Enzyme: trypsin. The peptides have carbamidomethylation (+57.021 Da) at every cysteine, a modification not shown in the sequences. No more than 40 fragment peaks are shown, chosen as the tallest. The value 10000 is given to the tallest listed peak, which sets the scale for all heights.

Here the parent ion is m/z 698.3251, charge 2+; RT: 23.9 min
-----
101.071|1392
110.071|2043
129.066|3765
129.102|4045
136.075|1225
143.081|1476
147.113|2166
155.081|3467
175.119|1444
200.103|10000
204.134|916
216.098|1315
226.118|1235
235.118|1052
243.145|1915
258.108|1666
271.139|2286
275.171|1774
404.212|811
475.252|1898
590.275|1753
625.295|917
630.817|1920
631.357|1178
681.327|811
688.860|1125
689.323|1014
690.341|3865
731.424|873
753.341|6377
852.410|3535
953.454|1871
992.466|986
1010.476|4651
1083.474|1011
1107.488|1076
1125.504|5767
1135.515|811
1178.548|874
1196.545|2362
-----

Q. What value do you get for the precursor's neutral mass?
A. 1394.636 Da, which is the difference m/z − 1.00728 multiplied by 2.

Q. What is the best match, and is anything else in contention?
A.
* GAAADGTVYDAEGAK	confident, 99%

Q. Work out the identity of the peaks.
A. 101.07 -> a2; 129.07 -> b2; 129.10 -> y1-H2O; 136.08 -> imm(Y); 143.08 -> int(AA); 147.11 -> y1; 200.10 -> b3; 243.15 -> a4; 258.11 -> int(AAD); 271.14 -> b4; 275.17 -> y3; 404.21 -> y4; 475.25 -> y5; 590.28 -> y6; 625.30 -> b8-H2O; 689.32 -> prec-H2O 2+; 753.34 -> y7; 852.41 -> y8; 953.45 -> y9; 992.47 -> y10-H2O; 1010.48 -> y10; 1107.49 -> y11-H2O; 1125.50 -> y11; 1196.55 -> y12

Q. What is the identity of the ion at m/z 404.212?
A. m/z: 404.212 | Ion: y4 | Description: the last 4 residues (EGAK), charge 1+

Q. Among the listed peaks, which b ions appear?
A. b2, b3 and b4.

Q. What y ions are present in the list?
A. y1, y3, y4, y5, y6, y7, y8, y9, y10, y11 and y12.

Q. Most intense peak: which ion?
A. Ion b3 is the peak at m/z 200.103: the first 3 residues (GAA), charge 1+.